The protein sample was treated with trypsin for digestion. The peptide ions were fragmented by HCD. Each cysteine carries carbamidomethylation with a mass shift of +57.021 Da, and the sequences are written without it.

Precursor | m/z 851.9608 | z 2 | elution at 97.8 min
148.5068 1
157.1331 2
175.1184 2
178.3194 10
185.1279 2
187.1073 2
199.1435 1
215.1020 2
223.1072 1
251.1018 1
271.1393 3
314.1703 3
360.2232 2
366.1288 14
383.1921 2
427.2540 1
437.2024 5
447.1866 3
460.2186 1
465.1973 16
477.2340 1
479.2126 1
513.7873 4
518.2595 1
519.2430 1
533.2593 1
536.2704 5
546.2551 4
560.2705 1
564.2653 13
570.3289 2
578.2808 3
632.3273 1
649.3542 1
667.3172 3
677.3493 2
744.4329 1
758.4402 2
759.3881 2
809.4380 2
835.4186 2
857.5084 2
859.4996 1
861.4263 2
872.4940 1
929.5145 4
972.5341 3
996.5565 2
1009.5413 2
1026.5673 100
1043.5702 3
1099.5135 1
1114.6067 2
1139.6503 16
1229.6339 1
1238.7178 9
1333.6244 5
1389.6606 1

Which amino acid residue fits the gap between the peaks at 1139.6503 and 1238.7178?
The interval measures 99.0675 and matches valine (V), residue mass 99.0684.

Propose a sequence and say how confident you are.
SYDVVIPGGATLQQVR (0.99)

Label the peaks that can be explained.
y10 1026.5673; b4 465.1973; y11 1139.6503; b3 366.1288; b5 564.2653; y12 1238.7178; a4 437.2024; a5 536.2704; b5-18 546.2551; y10^2 513.7873; y9 929.5145; int. DVV 314.1703; b4-18 447.1866; b6 677.3493; y10-17 1009.5413; y1 175.1184; int. DV-28 187.1073; y11^2 570.3289; int. DV 215.1020; b2 251.1018; y8 872.4940; int. VV 199.1435; a2 223.1072; a6 649.3542; y6 744.4329; int. DVVI 427.2540; int. YDVV 477.2340

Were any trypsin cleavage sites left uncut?
Zero missed sites.

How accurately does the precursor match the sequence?
Error in ppm: +1.2 (calculated m/z 851.9598).